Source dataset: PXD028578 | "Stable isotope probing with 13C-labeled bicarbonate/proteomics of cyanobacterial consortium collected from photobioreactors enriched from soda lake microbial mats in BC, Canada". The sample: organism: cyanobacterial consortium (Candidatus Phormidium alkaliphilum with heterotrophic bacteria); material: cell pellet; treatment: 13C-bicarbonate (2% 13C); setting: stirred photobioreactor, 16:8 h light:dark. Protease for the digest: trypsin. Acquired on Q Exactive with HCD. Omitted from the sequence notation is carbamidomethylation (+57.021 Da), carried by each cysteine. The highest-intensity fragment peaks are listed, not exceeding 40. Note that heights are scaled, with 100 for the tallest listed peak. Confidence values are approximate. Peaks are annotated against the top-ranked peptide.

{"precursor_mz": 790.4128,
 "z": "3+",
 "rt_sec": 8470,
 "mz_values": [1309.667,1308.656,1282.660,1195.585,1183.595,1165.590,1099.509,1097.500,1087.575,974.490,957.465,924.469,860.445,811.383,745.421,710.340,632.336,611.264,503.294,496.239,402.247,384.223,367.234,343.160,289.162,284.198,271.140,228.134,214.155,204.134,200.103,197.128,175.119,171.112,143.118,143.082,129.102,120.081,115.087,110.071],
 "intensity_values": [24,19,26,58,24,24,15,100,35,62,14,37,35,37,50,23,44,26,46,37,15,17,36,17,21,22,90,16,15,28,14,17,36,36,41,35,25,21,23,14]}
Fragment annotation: imm(H) (110.07), a2 (143.12), b2 (171.11), y1 (175.12), internal LN (228.13), b3 (284.20), y2 (289.16), internal LND (343.16), y3 (402.25), y4 (503.29), y5 (632.34), y6 (745.42), y7 (860.45), y8-NH3 (957.47), y8 (974.49), y9 (1087.58), b12-H2O (1165.59), b12 (1183.60), b13 (1282.66)
Leading candidate: AVILTHSETSSGVLNDLETINR
ID confidence: 99%
Mods: none
Explained intensity: 45%
Observed mass: 2368.217 Da
Order not fixed by the main ion series: A1-V2, L4-G12
Likely interfering peptide: AAQLGDVLTVDYEGK, 2+, precursor 789.91. Ions: b2 (143.08), y2 (204.13), b3 (271.14), b4 (384.22), y4 (496.24), y5 (611.26), y6 (710.34), y7 (811.38), y8 (924.47), y11 (1195.59)